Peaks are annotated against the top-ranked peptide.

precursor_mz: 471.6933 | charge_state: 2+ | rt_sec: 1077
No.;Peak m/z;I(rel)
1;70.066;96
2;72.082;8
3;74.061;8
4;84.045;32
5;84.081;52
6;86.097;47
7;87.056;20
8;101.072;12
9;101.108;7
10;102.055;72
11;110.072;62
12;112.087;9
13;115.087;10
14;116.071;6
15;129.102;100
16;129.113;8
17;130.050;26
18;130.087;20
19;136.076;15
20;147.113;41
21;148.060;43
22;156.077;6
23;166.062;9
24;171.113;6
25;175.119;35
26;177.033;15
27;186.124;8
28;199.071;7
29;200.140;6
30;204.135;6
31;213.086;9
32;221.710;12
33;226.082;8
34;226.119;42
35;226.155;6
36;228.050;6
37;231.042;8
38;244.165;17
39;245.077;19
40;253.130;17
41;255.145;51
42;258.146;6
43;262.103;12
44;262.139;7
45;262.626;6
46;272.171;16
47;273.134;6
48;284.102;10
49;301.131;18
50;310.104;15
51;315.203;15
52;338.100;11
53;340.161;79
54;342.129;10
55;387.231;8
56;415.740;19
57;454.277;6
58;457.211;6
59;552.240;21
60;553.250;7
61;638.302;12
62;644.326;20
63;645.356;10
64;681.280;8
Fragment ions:
m/z 70.07: Imm-P
m/z 84.05: Imm-E-18
m/z 87.06: Imm-N
m/z 101.07: Imm-Q
m/z 102.06: Imm-E
m/z 130.05: y1-18
m/z 148.06: y1
m/z 226.12: b2
m/z 245.08: y2-17
m/z 262.10: y2
m/z 340.16: b3
m/z 342.13: int PDE
m/z 552.24: b5
m/z 681.28: b6
Best candidate: PQNPDENE [very likely]
Mods: none | Calculated monoisotopic mass: 941.3727 Da | Error: -0.6 ppm | Explained intensity: 37% | Bonds covered: 5 of 7 | From protein: Crk-like protein (CRKL, P46109) | Residues: 296-303 | Species: Homo sapiens | Precursor neutral mass: 941.372 Da | Cleavage: one end was not made by the enzyme | Order not shown by the fragments: P1-Q2, P4-D5

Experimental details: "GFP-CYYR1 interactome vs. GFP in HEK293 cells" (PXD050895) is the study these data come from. Sample organism: Homo sapiens. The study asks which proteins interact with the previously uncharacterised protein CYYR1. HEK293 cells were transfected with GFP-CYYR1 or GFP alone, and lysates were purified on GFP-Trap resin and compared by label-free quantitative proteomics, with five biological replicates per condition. Peptides were produced with trypsin as the protease. Measured on Q Exactive HF-X (HCD).